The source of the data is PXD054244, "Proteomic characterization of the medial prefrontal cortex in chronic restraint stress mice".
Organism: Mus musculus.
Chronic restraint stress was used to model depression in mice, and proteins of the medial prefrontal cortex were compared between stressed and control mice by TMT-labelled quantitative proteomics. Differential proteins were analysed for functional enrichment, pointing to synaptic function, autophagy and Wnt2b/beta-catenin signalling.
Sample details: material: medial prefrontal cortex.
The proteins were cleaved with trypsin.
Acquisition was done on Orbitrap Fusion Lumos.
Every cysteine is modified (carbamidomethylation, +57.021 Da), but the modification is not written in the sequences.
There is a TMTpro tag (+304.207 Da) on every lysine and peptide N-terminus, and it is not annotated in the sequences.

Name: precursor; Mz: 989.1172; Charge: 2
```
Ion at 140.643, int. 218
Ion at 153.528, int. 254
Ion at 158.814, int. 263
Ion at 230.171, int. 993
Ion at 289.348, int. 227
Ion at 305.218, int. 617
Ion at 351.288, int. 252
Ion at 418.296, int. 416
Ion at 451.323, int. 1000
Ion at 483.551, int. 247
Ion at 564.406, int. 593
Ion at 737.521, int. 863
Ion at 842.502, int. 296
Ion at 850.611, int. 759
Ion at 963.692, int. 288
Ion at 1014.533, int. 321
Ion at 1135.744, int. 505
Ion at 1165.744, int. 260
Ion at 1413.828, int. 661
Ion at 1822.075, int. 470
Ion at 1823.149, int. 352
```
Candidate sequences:
- KILGDYDIK (prob. 0.99)
Formula: C73[13C]21H156N14[15N]6O24; Calculated monoisotopic mass: 1976.2128 Da; Backbone bonds with an ion: 6 of 8; Source protein: Synapsin-2 (Syn2, Q64332); Taxon: Mus musculus; Observed mass: 1976.220 Da; Order taken from the database: G4-D5, Y6-D7
Peak labels:
```
Ion at 140.643, int. 218 (unknown)
Ion at 153.528, int. 254 (unknown)
Ion at 158.814, int. 263 (unknown)
Ion at 230.171, int. 993 (unknown)
Ion at 289.348, int. 227 (unknown)
Ion at 305.218, int. 617 (cleaved tag)
Ion at 351.288, int. 252 (unknown)
Ion at 418.296, int. 416 (unknown)
Ion at 451.323, int. 1000 (y1)
Ion at 483.551, int. 247 (unknown)
Ion at 564.406, int. 593 (y2)
Ion at 737.521, int. 863 (b1)
Ion at 842.502, int. 296 (y4)
Ion at 850.611, int. 759 (b2)
Ion at 963.692, int. 288 (b3)
Ion at 1014.533, int. 321 (y6)
Ion at 1135.744, int. 505 (b5)
Ion at 1165.744, int. 260 (unknown)
Ion at 1413.828, int. 661 (b7)
Ion at 1822.075, int. 470 (unknown)
Ion at 1823.149, int. 352 (unknown)
```